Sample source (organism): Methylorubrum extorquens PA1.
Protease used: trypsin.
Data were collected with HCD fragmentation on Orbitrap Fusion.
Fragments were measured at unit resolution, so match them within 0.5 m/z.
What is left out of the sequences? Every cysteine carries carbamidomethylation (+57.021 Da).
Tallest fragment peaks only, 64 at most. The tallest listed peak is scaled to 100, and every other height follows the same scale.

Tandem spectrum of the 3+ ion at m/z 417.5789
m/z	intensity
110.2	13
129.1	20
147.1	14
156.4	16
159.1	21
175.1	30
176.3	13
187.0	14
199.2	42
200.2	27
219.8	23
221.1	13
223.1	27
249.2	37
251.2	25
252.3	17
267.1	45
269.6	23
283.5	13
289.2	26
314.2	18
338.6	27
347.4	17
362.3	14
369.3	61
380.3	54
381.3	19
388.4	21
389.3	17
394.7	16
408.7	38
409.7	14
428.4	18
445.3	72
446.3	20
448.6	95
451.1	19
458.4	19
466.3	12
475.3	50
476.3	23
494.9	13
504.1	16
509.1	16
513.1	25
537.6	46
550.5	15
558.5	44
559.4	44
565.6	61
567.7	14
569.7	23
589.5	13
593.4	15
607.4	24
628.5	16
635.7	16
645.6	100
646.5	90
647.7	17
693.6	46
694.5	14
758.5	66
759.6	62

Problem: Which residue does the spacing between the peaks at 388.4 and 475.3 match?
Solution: With a residue mass of 87.0, serine (S) matches the gap of 86.9.

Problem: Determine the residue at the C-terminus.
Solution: It is arginine (R).

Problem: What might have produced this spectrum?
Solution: ILEHLGLSVNR
Probability correct: 99%

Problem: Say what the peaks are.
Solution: y6 at 645.6, y8 2+ at 448.6, y7 at 758.5, y4 at 475.3, a2 at 199.2, y1 at 175.1, y2 at 289.2, y9 2+ at 513.1, y3 at 388.4, H immonium at 110.2

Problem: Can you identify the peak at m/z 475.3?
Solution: The identity of the m/z 475.3 peak is y4: the last 4 residues (SVNR), charge 1+.

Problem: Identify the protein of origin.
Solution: Pseudouridine synthase (KEC54_21785, A0AAX3WC06), residues 212 to 222.

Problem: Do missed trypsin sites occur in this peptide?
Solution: No missed sites.

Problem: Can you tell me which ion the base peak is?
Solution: m/z 645.6 is y6: the last 6 residues (GLSVNR), charge 1+.